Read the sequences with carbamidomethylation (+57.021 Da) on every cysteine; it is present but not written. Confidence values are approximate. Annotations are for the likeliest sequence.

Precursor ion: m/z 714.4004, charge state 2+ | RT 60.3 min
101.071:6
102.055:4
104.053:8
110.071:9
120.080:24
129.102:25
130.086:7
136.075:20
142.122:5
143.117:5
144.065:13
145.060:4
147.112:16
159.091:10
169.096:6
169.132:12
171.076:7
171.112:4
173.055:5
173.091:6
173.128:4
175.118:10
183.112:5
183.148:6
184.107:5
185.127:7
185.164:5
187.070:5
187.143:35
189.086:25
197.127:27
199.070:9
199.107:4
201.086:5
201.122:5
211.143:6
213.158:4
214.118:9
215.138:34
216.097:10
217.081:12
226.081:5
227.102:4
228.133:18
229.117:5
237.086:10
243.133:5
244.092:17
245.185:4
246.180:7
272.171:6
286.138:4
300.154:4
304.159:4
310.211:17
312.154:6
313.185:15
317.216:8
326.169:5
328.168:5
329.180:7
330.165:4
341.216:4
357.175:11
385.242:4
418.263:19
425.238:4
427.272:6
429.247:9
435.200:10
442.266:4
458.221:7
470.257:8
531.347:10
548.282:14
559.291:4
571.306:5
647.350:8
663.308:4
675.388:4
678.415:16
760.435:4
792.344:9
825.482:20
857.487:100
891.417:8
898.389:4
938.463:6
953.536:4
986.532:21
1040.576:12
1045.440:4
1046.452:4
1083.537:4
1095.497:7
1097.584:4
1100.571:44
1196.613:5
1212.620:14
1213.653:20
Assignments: {"857.487": "y7", "1100.571": "y9", "187.143": "a2", "215.138": "b2", "197.127": "b2-H2O", "986.532": "y8", "1213.653": "y10", "310.211": "b3-H2O", "548.282": "y4", "357.175": "internal INE", "175.118": "y1", "435.200": "y3", "429.247": "y7(2+)", "647.350": "y5", "104.053": "Imm-M", "458.221": "internal TINE", "329.180": "internal TIN", "571.306": "b5", "1083.537": "y9-NH3", "304.159": "y2", "442.266": "b4", "102.055": "Imm-E", "760.435": "y6", "425.238": "b4-NH3"}
Best match: ITINEPLVIMER
Assignment confidence: secure, 99%
Also possible: none
Formula: C63H110N16O19S
Mass error: +0.6 ppm
Bond coverage: 10 of 11
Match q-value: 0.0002
Cleavage: one end was not made by the enzyme
Residues the ladder does not order: I1-T2

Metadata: The biological source of the sample is Actinia fragacea. Experimental condition: extract: SDT buffer protein extract, trypsin digest. The enzyme used for digestion was trypsin. The measurements were made on Q Exactive HF.